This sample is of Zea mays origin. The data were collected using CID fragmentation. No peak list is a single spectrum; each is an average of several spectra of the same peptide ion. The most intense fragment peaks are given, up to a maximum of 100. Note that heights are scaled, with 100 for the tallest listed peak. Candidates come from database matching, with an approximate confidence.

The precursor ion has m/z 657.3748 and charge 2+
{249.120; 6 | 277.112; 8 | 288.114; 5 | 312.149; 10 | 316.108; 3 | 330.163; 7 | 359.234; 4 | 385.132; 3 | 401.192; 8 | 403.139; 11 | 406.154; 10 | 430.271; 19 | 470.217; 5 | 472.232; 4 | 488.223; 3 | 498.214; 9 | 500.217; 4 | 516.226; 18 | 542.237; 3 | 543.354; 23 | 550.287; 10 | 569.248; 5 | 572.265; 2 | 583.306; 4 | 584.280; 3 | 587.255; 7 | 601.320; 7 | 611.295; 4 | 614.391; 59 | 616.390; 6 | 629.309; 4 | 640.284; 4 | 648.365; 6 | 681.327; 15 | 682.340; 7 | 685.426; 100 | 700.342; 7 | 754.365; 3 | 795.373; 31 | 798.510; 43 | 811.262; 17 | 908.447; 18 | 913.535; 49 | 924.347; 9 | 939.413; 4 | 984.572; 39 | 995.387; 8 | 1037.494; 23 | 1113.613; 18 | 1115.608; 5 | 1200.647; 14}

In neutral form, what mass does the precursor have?
(m/z − 1.00728) × 2 = 1312.735 Da.

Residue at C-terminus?
Arginine, R.

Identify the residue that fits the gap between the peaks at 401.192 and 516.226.
Gap of 115.034 observed, consistent with residue mass 115.027 for aspartate (D).

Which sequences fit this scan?
LSEADLAALAALR [near certain]

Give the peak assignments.
- y3, 359.23
- y4, 430.27
- y5, 543.35
- y6, 614.39
- y7, 685.43
- y8, 798.51
- y9, 913.54
- y10, 984.57
- y11, 1113.61
- y12, 1200.65
- b3, 330.16
- b4, 401.19
- b5, 516.23
- b6, 629.31
- b7, 700.34
- b3-H2O, 312.15
- b5-H2O, 498.21
- b6-H2O, 611.30
- b7-H2O, 682.34
- a5, 488.22
- a6, 601.32
- p-H2O++, 648.37
- int. SEA, 288.11
- int. EAD, 316.11
- int. SEAD, 403.14